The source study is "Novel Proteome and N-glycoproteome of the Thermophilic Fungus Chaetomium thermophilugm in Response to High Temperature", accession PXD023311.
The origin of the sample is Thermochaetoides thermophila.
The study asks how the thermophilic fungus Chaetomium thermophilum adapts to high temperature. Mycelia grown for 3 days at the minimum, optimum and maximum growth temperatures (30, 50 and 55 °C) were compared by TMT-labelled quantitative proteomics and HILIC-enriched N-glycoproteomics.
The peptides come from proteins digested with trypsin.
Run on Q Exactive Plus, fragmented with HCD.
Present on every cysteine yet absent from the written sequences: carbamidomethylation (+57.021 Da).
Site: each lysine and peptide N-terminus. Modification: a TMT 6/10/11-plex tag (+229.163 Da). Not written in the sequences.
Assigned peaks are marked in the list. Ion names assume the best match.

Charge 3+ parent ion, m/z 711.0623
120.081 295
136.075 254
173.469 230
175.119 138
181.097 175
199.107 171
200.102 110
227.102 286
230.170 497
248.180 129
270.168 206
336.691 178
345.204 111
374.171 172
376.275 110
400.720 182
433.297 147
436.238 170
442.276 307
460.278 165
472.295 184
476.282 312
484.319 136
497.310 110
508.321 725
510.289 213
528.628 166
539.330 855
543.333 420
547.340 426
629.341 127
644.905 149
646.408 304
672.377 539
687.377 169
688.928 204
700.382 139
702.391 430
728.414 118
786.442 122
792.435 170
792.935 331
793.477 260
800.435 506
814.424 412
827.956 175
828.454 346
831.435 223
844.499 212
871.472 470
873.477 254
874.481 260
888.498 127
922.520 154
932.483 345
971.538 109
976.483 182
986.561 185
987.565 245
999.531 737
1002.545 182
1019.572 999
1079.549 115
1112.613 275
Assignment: no confident match
Neutral mass: 2130.165 Da